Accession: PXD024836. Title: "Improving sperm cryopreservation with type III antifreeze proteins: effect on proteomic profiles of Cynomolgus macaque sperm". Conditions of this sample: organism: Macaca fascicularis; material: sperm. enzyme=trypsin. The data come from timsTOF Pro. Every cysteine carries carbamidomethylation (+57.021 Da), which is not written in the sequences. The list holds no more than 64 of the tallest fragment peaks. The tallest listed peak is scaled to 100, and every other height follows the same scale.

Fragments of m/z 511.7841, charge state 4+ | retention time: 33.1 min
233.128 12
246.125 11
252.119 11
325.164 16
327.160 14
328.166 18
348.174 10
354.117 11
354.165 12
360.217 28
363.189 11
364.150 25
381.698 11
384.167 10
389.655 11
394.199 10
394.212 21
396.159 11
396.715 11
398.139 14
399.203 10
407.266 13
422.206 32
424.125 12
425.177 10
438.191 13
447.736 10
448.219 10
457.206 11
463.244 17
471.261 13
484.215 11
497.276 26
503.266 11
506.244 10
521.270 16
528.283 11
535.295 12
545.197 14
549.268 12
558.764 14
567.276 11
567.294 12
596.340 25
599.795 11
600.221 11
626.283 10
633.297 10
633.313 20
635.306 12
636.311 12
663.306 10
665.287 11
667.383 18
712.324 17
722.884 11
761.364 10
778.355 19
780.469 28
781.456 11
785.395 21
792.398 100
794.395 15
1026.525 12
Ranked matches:
* LPYPLHNSTQIIAVHNVK | 90%
Mods: none; Bonds covered: 6 of 17; Precursor neutral mass: 2043.107 Da
Interpreted peaks: 360.217 y3, 471.261 b4, 497.276 y4, 503.266 b9-H2O++, 567.294 b10-H2O++, 596.340 y5, 667.383 y6, 780.469 y7